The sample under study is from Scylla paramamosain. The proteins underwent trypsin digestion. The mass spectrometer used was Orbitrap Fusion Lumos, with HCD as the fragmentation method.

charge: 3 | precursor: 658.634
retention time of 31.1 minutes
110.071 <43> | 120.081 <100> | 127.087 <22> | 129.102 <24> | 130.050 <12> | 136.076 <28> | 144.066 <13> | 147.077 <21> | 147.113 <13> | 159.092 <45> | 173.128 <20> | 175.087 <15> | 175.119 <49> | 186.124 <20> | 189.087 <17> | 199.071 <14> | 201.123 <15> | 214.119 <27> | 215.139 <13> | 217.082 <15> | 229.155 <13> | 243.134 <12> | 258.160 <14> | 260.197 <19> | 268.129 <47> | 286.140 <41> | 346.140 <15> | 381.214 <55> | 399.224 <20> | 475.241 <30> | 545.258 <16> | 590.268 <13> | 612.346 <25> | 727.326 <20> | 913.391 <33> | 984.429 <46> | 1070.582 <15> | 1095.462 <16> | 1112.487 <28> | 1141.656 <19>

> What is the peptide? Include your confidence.
DTFWVNVQAGEHDYHR [0.99]

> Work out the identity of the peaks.
y1: 175.12
y3: 475.24
y4: 590.27
y5: 727.33
y7: 913.39
y8: 984.43
y9: 1112.49
b2: 217.08
y9-NH3: 1095.46
b2-H2O: 199.07
b3-H2O: 346.14
a2: 189.09
internal-VN-CO: 186.12
internal-VN: 214.12
imm. H: 110.07
imm. F: 120.08
imm. Y: 136.08
imm. W: 159.09